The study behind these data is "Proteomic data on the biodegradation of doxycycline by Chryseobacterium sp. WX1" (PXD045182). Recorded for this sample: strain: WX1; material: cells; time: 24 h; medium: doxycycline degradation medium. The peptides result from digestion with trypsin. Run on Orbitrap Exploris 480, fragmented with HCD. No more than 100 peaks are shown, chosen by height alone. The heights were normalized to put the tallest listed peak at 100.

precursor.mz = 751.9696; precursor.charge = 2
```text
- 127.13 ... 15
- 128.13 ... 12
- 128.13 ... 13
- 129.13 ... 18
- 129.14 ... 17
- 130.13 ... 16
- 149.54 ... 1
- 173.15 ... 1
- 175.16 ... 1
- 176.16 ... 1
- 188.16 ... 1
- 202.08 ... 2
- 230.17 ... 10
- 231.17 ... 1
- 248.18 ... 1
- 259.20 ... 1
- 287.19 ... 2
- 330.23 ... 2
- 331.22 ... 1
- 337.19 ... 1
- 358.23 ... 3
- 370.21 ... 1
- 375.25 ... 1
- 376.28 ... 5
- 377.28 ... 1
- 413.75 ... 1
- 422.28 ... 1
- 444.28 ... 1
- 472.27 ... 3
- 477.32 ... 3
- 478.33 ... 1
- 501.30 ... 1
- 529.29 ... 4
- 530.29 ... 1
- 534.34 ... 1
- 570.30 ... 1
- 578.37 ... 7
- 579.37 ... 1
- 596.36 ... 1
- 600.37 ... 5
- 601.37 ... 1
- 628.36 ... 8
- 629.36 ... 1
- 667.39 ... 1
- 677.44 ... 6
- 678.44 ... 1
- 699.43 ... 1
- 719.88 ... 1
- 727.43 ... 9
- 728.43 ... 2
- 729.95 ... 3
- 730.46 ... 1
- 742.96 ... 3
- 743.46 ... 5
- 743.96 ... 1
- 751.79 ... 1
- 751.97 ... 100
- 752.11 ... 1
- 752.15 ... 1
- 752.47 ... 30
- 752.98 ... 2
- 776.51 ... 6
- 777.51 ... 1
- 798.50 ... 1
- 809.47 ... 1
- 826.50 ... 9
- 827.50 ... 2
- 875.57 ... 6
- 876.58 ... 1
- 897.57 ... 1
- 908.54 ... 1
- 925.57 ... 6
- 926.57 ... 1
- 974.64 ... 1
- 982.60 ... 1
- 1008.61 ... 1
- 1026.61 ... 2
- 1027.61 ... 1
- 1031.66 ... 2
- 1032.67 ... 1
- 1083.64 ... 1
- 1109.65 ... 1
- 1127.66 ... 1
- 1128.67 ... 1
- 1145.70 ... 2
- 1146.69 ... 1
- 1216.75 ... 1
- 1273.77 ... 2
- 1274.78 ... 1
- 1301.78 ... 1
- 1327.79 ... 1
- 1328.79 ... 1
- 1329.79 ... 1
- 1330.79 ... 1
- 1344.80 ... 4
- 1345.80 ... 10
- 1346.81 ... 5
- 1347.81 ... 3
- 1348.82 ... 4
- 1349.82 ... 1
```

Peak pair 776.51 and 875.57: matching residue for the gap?
The residue matching the gap of 99.06 is valine (V), residue mass 99.07.

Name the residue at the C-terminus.
K (lysine).

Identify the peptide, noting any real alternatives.
[TMT6plex]-GANGVVVVTTK[TMT6plex], almost certain

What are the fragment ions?
127.13 (reporter ion) | 128.13 (reporter ion) | 128.13 (reporter ion) | 129.13 (reporter ion) | 129.14 (reporter ion) | 130.13 (reporter ion) | 230.17 (tag ion) | 231.17 (tag ion isotope) | 259.20 (a1) | 287.19 (b1) | 330.23 (a2) | 358.23 (b2) | 370.21 (int NGVV) | 376.28 (y1) | 377.28 (y1 isotope) | 444.28 (a3) | 472.27 (b3) | 477.32 (y2) | 478.33 (y2 isotope) | 501.30 (a4) | 529.29 (b4) | 530.29 (b4 isotope) | 578.37 (y3) | 579.37 (y3 isotope) | 600.37 (y10-NH3 2+) | 628.36 (b5) | 629.36 (b5 isotope) | 677.44 (y4) | 678.44 (y4 isotope) | 699.43 (a6) | 727.43 (b6) | 728.43 (b6 isotope) | 742.96 (p-H2O 2+) | 743.46 (p-NH3 2+) | 743.96 (p-NH3 2+ isotope) | 751.97 (p 2+) | 752.47 (p 2+ isotope) | 752.98 (p 2+ 2nd isotope) | 776.51 (y5) | 777.51 (y5 isotope) | 798.50 (a7) | 809.47 (b7-NH3) | 826.50 (b7) | 827.50 (b7 isotope) | 875.57 (y6) | 876.58 (y6 isotope) | 897.57 (a8) | 908.54 (b8-NH3) | 925.57 (b8) | 926.57 (b8 isotope) | 974.64 (y7) | 1008.61 (b9-H2O) | 1026.61 (b9) | 1027.61 (b9 isotope) | 1031.66 (y8) | 1032.67 (y8 isotope) | 1109.65 (b10-H2O) | 1127.66 (b10) | 1128.67 (b10 isotope) | 1145.70 (y9) | 1146.69 (y9 isotope) | 1216.75 (y10)

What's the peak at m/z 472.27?
Assignment for m/z 472.27: b3, i.e. the first 3 residues (GAN), charge 1+.

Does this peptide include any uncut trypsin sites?
The peptide contains none.